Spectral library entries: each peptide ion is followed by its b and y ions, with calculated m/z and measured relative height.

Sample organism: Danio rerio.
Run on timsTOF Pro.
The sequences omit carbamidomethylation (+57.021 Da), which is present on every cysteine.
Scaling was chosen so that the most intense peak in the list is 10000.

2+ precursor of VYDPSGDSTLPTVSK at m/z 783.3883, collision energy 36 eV
234.145/4351 (y2)
263.139/6030 (b2)
333.213/687 (y3)
378.166/1603 (b3)
434.261/3281 (y4)
475.219/1450 (b4)
531.314/10000 (y5)
562.251/764 (b5)
619.272/3206 (b6)
644.398/2825 (y6)
734.299/764 (b7)
745.445/4656 (y7)
832.477/1375 (y8)
947.504/1680 (y9)
1004.526/3281 (y10)
1035.463/2671 (b10)
1091.558/1527 (y11)
1188.611/2137 (y12)
1303.638/840 (y13)
1332.632/840 (b13)

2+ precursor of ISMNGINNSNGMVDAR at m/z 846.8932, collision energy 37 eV
246.156/2595 (y2)
332.164/1250 (b3)
361.183/4231 (y3)
446.207/4326 (b4)
460.251/5962 (y4)
503.228/5098 (b5)
591.292/2788 (y5)
616.312/6152 (b6)
648.313/10000 (y6)
730.355/3462 (b7)
762.356/5864 (y7)
844.398/5000 (b8)
849.388/3845 (y8)
931.430/1058 (b9)
963.431/2115 (y9)
1045.473/5098 (b10)
1077.474/5479 (y10)
1190.558/3269 (y11)
1233.535/1058 (b12)
1247.580/4519 (y12)
1332.604/4231 (b13)
1361.623/3269 (y13)

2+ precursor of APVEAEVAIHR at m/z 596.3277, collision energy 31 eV
268.166/3203 (b3)
312.178/4563 (y2)
397.208/7251 (b4)
425.262/2930 (y3)
468.245/2871 (b5)
496.299/8794 (y4)
595.367/10000 (y5)
597.288/2961 (b6)
696.356/3020 (b7)
724.410/7070 (y6)
767.393/1964 (b8)
795.447/8975 (y7)
880.477/1118 (b9)
924.490/7734 (y8)
1017.536/725 (b10)
1023.558/1027 (y9)
1120.611/393 (y10)

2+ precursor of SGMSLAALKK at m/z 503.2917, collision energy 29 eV
275.208/5732 (y2)
363.133/5854 (b4)
388.292/4634 (y3)
459.329/4634 (y4)
476.217/6709 (b5)
530.366/10000 (y5)
547.254/4512 (b6)
643.450/1097 (y6)
730.482/2195 (y7)
861.523/6099 (y8)
918.544/5000 (y9)

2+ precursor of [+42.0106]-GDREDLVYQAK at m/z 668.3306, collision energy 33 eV
218.150/448 (y2)
346.208/2112 (y3)
371.167/448 (b3)
500.210/400 (b4)
509.272/3184 (y4)
608.340/1040 (y5)
615.237/3936 (b5)
721.424/1729 (y6)
728.321/3647 (b6)
827.389/10000 (b7)
836.451/368 (y7)
965.494/1104 (y8)
990.453/4448 (b8)
1118.511/2432 (b9)
1189.548/336 (b10)

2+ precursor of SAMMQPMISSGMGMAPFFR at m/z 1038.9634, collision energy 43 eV
421.157/2142 (b4)
469.256/10000 (y3)
549.216/2142 (b5)
566.309/10000 (y4)
637.346/3333 (y5)
777.309/2142 (b7)
825.408/4285 (y7)
890.393/5000 (b8)
977.425/2856 (b9)
1100.502/6191 (y10)
1187.534/4761 (y11)

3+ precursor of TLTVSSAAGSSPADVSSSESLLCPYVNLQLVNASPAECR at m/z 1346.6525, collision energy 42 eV
335.150/4368 (y2)
415.255/4827 (b4)
464.192/3909 (y3)
502.287/3218 (b5)
535.229/1035 (y4)
589.319/1954 (b6)
622.806/4138 (y11++)
632.282/8047 (y5)
660.356/3562 (b7)
679.348/7124 (y12++)
719.314/10000 (y6)
731.393/6323 (b8)
736.370/5288 (y13++)
785.904/6665 (y14++)
788.415/2413 (b9)
790.351/5171 (y7)
875.447/3562 (b10)
904.394/9082 (y8)
915.962/8735 (y16++)
962.479/4253 (b11)
995.977/5977 (y17++)
1003.463/3794 (y9)
1052.519/1494 (y18++)
1059.532/2413 (b12)
1109.061/2988 (y19++)
1116.547/1035 (y10)
1130.569/1035 (b13)
1152.577/4023 (y20++)
1217.099/2874 (y21++)
1244.605/1265 (y11)
1344.664/2988 (b15)
1347.647/5864 (y24++)
1471.732/2184 (y13)
1518.728/2988 (b17)
1538.739/4023 (y28++)
1654.282/2644 (y31++)